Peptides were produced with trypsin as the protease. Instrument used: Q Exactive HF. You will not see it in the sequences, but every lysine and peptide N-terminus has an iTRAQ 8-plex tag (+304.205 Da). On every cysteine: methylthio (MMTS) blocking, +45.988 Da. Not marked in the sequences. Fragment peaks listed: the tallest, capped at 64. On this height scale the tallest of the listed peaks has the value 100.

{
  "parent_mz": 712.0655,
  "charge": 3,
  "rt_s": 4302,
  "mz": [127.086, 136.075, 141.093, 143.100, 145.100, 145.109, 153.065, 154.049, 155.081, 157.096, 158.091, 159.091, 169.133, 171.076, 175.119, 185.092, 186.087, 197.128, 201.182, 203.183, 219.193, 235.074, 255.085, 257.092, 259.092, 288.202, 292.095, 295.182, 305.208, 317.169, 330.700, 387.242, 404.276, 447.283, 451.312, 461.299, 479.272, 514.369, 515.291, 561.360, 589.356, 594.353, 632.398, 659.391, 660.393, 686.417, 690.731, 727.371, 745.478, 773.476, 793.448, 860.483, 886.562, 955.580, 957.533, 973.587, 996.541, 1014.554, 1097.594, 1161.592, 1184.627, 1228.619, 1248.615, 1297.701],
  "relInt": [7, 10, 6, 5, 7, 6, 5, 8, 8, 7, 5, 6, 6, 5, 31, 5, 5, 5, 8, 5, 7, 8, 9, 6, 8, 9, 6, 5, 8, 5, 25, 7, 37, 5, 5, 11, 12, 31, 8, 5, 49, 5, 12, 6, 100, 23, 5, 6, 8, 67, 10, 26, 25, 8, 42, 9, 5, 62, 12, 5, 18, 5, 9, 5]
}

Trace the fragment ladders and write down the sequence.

The neutral mass calculated from the precursor m/z 712.0655 and charge 3+ is 2133.175 Da.

y-ion series, C-terminus onward, starting at 19.018 (water plus a proton):
y1 175.119: +156.101 = R
y2 288.202: +113.083 = L/I
y4 514.369: +226.167 = possibly L/I + L/I
y6 686.417: +172.048 = possibly D + G (order not shown)
y8 860.483: +174.066 = possibly S + S
y9 957.533: +97.050 = P
y10 1014.554: +57.021 = G
y11 1161.592: +147.038 = M(+15.99)
y12 1248.615: +87.023 = S
From the last y ion to the intact peptide (MH+): 885.57 = an unread stretch

The b series is read from the N-terminus and starts from a proton (1.007):
b1 404.276: +403.269 = V with the terminal +304.21
b2 461.299: +57.023 = G
b3 589.356: +128.057 = Q
b4 660.393: +71.037 = A
b5 773.476: +113.083 = L/I
b6 886.562: +113.086 = L/I
b7 973.587: +87.025 = S

What the steps support is VGQALLSM[Oxidation]GP[gap 174.066][gap 172.048][gap 226.167]LR; they leave the rest open. Leu and Ile weigh the same, so both are written L.

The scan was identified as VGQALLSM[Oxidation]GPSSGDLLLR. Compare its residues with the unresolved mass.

SS accounts for the 174.066 gap (calc. 174.064).
GD accounts for the 172.048 gap (calc. 172.048).
LL accounts for the 226.167 gap (calc. 226.168).
Calculated mass 2133.177 Da; observed 2133.175 Da.

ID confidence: confident
Fragment annotation: 660.393 -> b4 | 773.476 -> b5 | 1014.554 -> y10 | 589.356 -> b3 | 957.533 -> y9 | 404.276 -> b1 | 175.119 -> y1 | 514.369 -> y4 | 860.483 -> y8 | 886.562 -> b6 | 686.417 -> y6 | 1184.627 -> y12-CH4SO | 1097.594 -> y11-CH4SO | 479.272 -> y9^2+ | 632.398 -> a4 | 461.299 -> b2 | 1248.615 -> y12 | 973.587 -> b7 | 288.202 -> y2 | 955.580 -> b7-H2O | 155.081 -> internal GP | 235.074 -> internal SM[Oxidation] | 127.086 -> internal GP-CO | 157.096 -> internal PS-CO | 292.095 -> internal SM[Oxidation]G | 561.360 -> a3 | 690.731 -> prec-CH4SO^3+ | 1161.592 -> y11 | 996.541 -> y10-H2O | 186.087 -> internal GQ | 185.092 -> internal PS | 1297.701 -> y13-CH4SO | 158.091 -> y1-NH3